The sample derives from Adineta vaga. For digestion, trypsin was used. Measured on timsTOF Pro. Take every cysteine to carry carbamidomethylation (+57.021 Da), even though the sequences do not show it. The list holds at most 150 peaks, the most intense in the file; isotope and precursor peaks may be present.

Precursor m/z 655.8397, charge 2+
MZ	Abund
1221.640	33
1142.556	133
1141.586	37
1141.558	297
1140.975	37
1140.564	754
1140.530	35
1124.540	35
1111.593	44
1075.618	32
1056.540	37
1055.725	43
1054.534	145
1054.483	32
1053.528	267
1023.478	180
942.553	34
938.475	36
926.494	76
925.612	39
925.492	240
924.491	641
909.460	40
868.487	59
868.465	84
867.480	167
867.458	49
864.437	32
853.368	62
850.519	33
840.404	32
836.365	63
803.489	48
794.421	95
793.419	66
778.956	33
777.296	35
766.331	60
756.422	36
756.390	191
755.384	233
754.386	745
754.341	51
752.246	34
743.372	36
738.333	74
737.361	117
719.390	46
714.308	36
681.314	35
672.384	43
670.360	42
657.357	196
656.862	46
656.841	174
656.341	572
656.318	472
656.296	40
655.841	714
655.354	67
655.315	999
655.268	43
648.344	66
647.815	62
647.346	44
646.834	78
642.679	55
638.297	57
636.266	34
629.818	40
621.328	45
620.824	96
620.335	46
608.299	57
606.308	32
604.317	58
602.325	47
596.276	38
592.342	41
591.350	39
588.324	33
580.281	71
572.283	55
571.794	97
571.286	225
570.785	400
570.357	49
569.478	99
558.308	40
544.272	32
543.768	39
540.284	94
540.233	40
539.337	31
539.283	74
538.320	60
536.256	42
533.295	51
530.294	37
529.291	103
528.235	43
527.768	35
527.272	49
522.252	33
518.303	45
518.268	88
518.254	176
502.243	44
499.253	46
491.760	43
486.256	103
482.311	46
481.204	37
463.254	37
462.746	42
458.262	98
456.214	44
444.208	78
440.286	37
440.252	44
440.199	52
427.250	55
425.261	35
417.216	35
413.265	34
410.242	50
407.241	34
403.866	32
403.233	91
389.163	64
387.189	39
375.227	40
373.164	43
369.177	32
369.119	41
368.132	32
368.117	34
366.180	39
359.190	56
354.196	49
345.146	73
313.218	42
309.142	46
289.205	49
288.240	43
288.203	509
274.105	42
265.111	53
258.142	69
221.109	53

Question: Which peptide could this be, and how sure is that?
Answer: AVSEGLVHDDLR
Probability correct: 99%
Competing matches: nothing close

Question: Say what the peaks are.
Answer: 258.14 (b3+), 274.11 (int. SEG), 288.20 (y2+), 289.21 (y2+ 13C), 359.19 (a4+), 368.12 (int. HDD), 369.18 (b4-H2O+), 387.19 (b4+), 403.23 (y3+), 407.24 (int. GLVH), 444.21 (b5+), 462.75 (y8++), 481.20 (int. HDDL), 518.25 (y4+), 518.27 (y9-H2O++), 527.27 (y9++), 539.28 (b6-H2O+), 570.79 (y10++), 571.29 (y10++ 13C), 638.30 (y5-NH3+), 646.83 (prec-H2O++), 655.84 (prec++), 656.34 (prec++ 13C), 656.84 (prec++ 13C2), 737.36 (y6-NH3+), 754.39 (y6+), 755.38 (y6+ 13C), 756.39 (y6+ 13C2), 793.42 (b8+), 867.46 (y7+), 924.49 (y8+), 925.49 (y8+ 13C), 926.49 (y8+ 13C2), 1023.48 (b10+), 1053.53 (y9+), 1054.53 (y9+ 13C), 1140.56 (y10+), 1141.56 (y10+ 13C), 1142.56 (y10+ 13C2), 1221.64 (y11-H2O+)

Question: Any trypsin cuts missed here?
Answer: None were missed.

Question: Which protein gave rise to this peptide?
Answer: Nucleolar protein 56 (EDS130_LOCUS5960, A0A813UGU8, Adineta ricciae), residues 66 to 77 (shared; other genes: 5).